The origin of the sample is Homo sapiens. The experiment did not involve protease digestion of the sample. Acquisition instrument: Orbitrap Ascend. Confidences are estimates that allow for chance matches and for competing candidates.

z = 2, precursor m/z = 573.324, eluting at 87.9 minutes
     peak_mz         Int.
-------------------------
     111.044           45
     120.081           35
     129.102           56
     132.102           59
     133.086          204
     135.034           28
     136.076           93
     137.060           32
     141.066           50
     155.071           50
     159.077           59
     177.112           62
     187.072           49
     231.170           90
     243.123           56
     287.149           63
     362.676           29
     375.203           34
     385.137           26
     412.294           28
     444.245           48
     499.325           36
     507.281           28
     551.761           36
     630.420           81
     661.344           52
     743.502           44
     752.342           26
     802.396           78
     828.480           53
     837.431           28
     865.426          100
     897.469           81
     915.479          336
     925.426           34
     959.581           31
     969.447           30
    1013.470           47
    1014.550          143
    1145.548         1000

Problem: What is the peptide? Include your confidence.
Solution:
* GETDLSKALVL | 99%

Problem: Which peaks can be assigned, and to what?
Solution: 132.102 = y1 | 159.077 = a2 | 187.072 = b2 | 231.170 = y2 | 385.137 = b4-H2O | 412.294 = KALV internal | 444.245 = DLSK internal | 630.420 = y6 | 743.502 = y7 | 802.396 = b8 | 897.469 = b9-H2O | 915.479 = b9 | 959.581 = y9 | 1014.550 = b10

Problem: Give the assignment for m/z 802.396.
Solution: The peak at m/z 802.396 comes from b8, that is, the first 8 residues (GETDLSKA), charge 1+.

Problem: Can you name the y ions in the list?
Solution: y1, y2, y6, y7 and y9.

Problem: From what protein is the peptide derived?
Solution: Inositol monophosphatase 2 (IMPA2, O14732), residues 161 to 171.